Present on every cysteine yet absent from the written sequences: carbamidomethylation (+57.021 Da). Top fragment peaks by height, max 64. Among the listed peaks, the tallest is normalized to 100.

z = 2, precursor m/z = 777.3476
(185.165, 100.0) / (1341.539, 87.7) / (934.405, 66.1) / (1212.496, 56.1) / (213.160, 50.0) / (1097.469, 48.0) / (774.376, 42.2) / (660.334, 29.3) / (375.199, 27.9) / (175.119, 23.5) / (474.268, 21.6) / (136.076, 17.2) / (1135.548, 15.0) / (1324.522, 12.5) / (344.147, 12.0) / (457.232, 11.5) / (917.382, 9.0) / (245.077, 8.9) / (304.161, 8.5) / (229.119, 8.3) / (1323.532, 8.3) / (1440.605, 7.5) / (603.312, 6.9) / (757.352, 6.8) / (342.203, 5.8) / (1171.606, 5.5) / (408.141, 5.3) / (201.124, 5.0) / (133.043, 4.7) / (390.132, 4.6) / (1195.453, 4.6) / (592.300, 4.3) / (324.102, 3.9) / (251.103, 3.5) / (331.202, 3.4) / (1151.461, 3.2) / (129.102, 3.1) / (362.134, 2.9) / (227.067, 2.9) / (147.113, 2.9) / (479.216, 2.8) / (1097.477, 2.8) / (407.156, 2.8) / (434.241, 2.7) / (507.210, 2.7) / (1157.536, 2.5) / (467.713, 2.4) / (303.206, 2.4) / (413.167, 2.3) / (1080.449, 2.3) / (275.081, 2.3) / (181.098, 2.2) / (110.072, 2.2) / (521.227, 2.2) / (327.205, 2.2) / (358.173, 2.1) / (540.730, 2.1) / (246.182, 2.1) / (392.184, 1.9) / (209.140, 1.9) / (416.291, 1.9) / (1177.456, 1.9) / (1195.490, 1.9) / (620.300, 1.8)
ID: IVEDYCNGEVAER - almost certain
Mods: only the fixed ones; Explained intensity: 89%; Backbone bonds with an ion: 12 of 12; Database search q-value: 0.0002; From protein: Adenylosuccinate lyase (SMACR_05360, A0A8S8ZNG2); Organism: Sordaria macrospora; Neutral mass: 1552.681 Da; Order not fixed by the main ion series: none
Fragment assignments: {"y1": 175.119, "y2": 304.161, "y3": 375.199, "y4": 474.268, "y5": 603.312, "y6": 660.334, "y7": 774.376, "y8": 934.405, "y8(2+)": 467.713, "y9": 1097.469, "y10": 1212.496, "y11": 1341.539, "y12": 1440.605, "b2": 213.160, "b3": 342.203, "b4": 457.232, "b5": 620.300, "y3-NH3": 358.173, "y7-NH3": 757.352, "y8-NH3": 917.382, "y9-NH3(2+)": 540.730, "y11-H2O": 1323.532, "y11-NH3": 1324.522, "a2": 185.165, "a5": 592.300, "internal VE-CO": 201.124, "internal ED-H2O": 227.067, "internal VE": 229.119, "internal ED": 245.077, "internal CN": 275.081, "internal YC": 324.102, "internal VED": 344.147, "internal EDY-H2O": 390.132, "internal EDY": 408.141, "internal VEDY": 507.210, "C(cam) immonium": 133.043, "Y immonium": 136.076}

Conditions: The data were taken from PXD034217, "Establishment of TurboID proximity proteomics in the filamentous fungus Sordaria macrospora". Origin (species): Sordaria macrospora. Recorded for this sample: material: mycelium; medium: Sordaria Westergaard's medium with 50 nM biotin and 40 mg/L arginine; time: 4 days growth; treatment: biotin boost 10 µM, 30 min; extract: biotin affinity purification (Strep-Tactin). Digestion: trypsin. The mass spectrometer used for acquisition was Q Exactive HF. These are deconvoluted peaks, so an ion of higher charge, the precursor included, can appear at its 1+ m/z.